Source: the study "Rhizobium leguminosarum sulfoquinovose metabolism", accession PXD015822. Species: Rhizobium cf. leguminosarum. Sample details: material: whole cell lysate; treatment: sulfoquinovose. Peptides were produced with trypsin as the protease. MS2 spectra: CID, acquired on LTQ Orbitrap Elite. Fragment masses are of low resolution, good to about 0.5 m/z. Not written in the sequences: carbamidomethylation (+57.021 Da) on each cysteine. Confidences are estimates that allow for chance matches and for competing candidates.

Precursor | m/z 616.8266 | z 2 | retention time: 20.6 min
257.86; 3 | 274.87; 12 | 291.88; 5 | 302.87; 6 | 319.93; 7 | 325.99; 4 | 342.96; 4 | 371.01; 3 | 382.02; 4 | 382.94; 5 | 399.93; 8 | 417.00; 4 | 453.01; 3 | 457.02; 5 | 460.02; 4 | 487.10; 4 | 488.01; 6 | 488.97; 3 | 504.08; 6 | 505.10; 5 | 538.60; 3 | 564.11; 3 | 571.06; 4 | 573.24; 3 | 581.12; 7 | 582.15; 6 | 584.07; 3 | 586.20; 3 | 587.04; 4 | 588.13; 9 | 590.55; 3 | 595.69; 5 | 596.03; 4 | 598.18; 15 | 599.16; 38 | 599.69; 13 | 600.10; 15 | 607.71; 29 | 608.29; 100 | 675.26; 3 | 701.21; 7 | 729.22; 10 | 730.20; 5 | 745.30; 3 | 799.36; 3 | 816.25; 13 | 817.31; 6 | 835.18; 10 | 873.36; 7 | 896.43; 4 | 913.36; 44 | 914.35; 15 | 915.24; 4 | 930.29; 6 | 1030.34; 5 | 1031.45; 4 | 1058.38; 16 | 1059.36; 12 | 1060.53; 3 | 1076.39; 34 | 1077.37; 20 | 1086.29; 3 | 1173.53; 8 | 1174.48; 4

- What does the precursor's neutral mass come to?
  Computed: 1231.639 Da. Method: (m/z − 1.00728) × 2.

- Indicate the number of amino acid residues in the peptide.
  Residues: 11.

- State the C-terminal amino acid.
  Arginine (R)

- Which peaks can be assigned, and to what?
  504.08: y5
745.30: y7 +QL
913.36: y9 +PA
1076.39: y10 +Y
538.60: y10 2+
319.93: b2 +RY
488.01: b4 +PA
729.22: b6 +QL
873.36: b8 +SG
930.29: b9 +G
1058.38: b10 +Q
342.96: y3-NH3
487.10: y5-NH3
598.18: b5-H2O
460.02: a4
588.13: a5
701.21: a6
1030.34: a10
599.16: b5-NH3 or y6-H2O
816.25: y8 or b7
607.71: precursor-H2O 2+
488.97: b4 13C
730.20: b6 13C
914.35: y9 13C
1077.37: y10 13C

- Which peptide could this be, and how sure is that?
  RYPAQLSGGQR
Probability correct: 99%

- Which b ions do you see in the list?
  b2, b4, b6, b8, b9 and b10.